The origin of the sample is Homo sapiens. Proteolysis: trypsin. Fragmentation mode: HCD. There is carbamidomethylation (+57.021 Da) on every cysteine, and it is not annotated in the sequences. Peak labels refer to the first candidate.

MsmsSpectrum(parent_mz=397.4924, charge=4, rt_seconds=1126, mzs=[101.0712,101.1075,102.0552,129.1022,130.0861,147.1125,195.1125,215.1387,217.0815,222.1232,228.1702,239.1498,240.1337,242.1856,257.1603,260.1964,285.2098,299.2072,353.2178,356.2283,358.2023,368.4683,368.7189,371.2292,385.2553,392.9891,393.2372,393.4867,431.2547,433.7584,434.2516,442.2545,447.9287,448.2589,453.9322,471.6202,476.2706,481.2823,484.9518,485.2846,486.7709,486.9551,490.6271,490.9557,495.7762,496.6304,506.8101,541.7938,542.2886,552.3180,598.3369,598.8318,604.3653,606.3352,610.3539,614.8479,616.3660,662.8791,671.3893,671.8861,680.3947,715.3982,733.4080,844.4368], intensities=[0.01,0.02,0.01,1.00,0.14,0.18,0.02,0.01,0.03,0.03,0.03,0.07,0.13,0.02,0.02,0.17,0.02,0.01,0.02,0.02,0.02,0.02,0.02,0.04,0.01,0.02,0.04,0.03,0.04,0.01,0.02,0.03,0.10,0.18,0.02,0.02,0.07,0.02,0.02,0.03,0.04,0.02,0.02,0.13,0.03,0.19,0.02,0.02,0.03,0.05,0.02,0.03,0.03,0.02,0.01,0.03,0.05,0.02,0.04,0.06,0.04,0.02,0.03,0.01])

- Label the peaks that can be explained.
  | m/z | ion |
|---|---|
| 147.11 | y1 |
| 260.20 | y2 |
| 476.27 | y4 |
| 604.37 | y5 |
| 733.41 | y6 |
| 431.25 | y7^2+ |
| 495.78 | y8^2+ |
| 552.32 | y9^2+ |
| 616.37 | y10^2+ |
| 680.39 | y11^2+ |
| 453.93 | y11^3+ |
| 496.63 | y12^3+ |
| 228.17 | b2 |
| 356.23 | b3 |
| 299.21 | b5^2+ |
| 371.23 | b9^3+ |
| 129.10 | y1-H2O |
| 130.09 | y1-NH3 |
| 242.19 | y2-H2O |
| 715.40 | y6-H2O |
| 358.20 | y6-H2O^2+ |
| 486.77 | y8-H2O^2+ |
| 671.39 | y11-H2O^2+ |
| 671.89 | y11-NH3^2+ |
| 392.99 | precursor-H2O^4+ |
| 393.24 | precursor-NH3^4+ |
| 385.26 | internal KQK |
| 101.07 | imm Q |
| 101.11 | imm K |
| 102.06 | imm E |
| 393.49 | precursor-NH3^4+ isotope |

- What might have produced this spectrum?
  1) VKQKLEKEKSELK, confident

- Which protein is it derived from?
  Myosin-4 (MYH4, Q9Y623), residues 1217 to 1229 (other genes whose proteins hold it: 2).

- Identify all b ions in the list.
  b2, b3, b5 and b9.

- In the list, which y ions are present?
  y1, y2, y4, y5, y6, y7, y8, y9, y10, y11 and y12.

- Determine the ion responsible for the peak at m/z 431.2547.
  Ion: y7^2+. m/z: 431.2547. Corresponds to the last 7 residues (KEKSELK), charge 2+.